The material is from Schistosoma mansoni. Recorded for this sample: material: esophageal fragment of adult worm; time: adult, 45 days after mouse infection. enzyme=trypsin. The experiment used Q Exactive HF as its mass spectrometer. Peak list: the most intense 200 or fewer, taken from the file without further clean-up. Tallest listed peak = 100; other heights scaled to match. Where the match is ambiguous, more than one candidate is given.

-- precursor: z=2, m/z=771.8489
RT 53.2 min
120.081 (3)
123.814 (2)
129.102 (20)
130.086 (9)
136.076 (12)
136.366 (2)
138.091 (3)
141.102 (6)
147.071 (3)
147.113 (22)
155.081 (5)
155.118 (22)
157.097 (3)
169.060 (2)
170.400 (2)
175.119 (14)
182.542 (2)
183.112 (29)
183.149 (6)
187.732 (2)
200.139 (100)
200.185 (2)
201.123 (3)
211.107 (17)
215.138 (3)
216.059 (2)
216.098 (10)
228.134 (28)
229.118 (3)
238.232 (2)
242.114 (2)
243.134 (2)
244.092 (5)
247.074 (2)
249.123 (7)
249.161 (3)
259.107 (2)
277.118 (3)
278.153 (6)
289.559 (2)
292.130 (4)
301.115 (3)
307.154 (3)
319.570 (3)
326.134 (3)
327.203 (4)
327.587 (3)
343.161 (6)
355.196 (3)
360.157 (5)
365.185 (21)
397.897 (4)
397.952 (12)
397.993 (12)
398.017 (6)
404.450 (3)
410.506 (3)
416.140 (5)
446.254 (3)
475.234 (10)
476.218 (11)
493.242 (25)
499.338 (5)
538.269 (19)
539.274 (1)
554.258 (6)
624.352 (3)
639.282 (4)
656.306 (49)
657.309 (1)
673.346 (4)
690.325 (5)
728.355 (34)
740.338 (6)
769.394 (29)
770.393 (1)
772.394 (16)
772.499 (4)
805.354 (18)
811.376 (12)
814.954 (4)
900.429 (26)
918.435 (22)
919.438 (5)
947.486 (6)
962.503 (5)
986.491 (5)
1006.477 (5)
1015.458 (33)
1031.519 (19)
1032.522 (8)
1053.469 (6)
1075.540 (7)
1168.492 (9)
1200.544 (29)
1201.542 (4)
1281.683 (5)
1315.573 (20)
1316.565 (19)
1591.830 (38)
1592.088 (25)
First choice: NLDGQDMLYQSMK
ID confidence: high
Chemical formula: C64H103N17O23S2 | Explained intensity: 52% | Backbone bonds with an ion: 10 of 12 | Observed mass: 1541.683 Da | Stretches of unproven order: N1-L2, G4-Q5
Assignments: y1-H2O (129.102), y1-NH3 (130.086), imm. Y (136.076), y1 (147.113), a2 (200.139), internal LD-CO (201.123), b2-NH3 (211.107), internal QS (216.098), b2 (228.134), internal LD (229.118), internal QD (244.092), internal DM (247.074), y2 (278.153), internal YQ (292.130), internal DGQ (301.115), b3-NH3 (326.134), b3 (343.161), internal DML (360.157), y3 (365.185), internal DGQD (416.140), y4-H2O (475.234), y4-NH3 (476.218), y4 (493.242), y5-NH3 (639.282), y5 (656.306), y5 13C (657.309), y6 (769.394), y6 13C (770.393), y7 (900.429), y8 (1015.458), y10 (1200.544), y10 13C (1201.542), y11 (1315.573), y11 13C (1316.565)